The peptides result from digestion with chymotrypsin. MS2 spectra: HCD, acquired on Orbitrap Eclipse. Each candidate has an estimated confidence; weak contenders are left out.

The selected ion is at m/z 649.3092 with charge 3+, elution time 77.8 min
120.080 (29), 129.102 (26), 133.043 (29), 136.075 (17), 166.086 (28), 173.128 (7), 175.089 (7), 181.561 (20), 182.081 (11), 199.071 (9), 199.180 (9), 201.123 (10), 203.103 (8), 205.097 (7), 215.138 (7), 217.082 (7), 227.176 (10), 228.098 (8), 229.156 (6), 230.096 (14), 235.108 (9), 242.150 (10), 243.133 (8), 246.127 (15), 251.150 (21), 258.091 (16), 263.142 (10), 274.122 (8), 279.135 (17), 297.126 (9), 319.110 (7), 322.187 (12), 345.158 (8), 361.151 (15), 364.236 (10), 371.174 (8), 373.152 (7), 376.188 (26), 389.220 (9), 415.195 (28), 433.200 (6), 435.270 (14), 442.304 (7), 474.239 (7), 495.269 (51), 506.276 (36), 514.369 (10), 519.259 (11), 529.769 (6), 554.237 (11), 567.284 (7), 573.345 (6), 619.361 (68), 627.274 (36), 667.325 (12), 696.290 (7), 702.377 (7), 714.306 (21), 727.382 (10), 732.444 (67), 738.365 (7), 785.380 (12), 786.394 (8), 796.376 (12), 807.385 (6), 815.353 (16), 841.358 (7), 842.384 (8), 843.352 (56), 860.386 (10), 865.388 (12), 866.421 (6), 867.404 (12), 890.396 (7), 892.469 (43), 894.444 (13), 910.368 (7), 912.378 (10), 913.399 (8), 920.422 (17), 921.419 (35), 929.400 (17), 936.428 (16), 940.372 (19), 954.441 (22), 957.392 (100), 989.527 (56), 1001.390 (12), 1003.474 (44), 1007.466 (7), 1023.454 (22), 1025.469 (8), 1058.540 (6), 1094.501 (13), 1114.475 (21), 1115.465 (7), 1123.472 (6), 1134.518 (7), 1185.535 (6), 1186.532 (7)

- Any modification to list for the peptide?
  Yes. On the peptide: carbamidomethylation on C10.

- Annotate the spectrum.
  imm(C(cam))	133.043
y2	263.142
int(PC(+57.02)L)	371.174
b3	415.195
int(C(+57.02)LIS)	474.239
y8^2	495.269
y4	506.276
y5	619.361
b5	627.274
b6-H2O	696.290
b6	714.306
y6	732.444
a7	815.353
b14^2	842.384
b7	843.352
y7	892.469
a8	929.400
b8-NH3	940.372
b8	957.392
y8	989.527

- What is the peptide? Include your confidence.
    REEPDSENPC(+57.02)LISRLM: firm, 99%

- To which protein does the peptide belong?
  E3 ubiquitin-protein ligase UBR1 (UBR1, Q8IWV7), residues 341 to 356.